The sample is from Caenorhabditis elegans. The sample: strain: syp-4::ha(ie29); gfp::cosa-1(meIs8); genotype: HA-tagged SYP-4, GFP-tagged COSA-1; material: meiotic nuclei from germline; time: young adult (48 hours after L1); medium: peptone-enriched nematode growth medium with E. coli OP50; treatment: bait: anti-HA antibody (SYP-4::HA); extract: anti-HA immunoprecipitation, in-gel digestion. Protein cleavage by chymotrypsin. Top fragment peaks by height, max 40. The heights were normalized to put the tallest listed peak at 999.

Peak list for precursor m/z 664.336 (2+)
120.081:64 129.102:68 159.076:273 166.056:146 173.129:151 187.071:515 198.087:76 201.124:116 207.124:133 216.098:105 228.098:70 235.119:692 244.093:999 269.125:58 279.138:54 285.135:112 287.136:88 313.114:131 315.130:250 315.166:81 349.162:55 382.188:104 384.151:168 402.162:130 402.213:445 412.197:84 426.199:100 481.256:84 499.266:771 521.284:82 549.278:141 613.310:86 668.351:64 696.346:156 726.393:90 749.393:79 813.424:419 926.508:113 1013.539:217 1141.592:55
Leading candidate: DAGASISLNPHFV, probability 99%
Elemental formula: C59H90N16O19
Theoretical neutral mass: 1326.6568 Da
Explained intensity: 83%
Cleavage: one end was not made by the enzyme
Order not fixed by the main ion series: D1-A2, H11-V13
Peak annotations:
120.081 64 imm F
129.102 68 unassigned
159.076 273 a2
166.056 146 unassigned
173.129 151 int(SI-CO)
187.071 515 b2
198.087 76 unassigned
201.124 116 int(SI)
207.124 133 int(PH-CO)
216.098 105 a3
228.098 70 unassigned
235.119 692 int(PH)
244.093 999 b3
269.125 58 unassigned
279.138 54 unassigned
285.135 112 int(HF)
287.136 88 a4
313.114 131 unassigned
315.130 250 b4
315.166 81 int(SLN)
349.162 55 int(NPH)
382.188 104 int(PHF)
384.151 168 b5-H2O
402.162 130 b5
402.213 445 y3
412.197 84 unassigned
426.199 100 unassigned
481.256 84 y4-H2O
499.266 771 y4
521.284 82 unassigned
549.278 141 unassigned
613.310 86 y5
668.351 64 unassigned
696.346 156 unassigned
726.393 90 y6
749.393 79 unassigned
813.424 419 y7
926.508 113 y8
1013.539 217 y9
1141.592 55 y11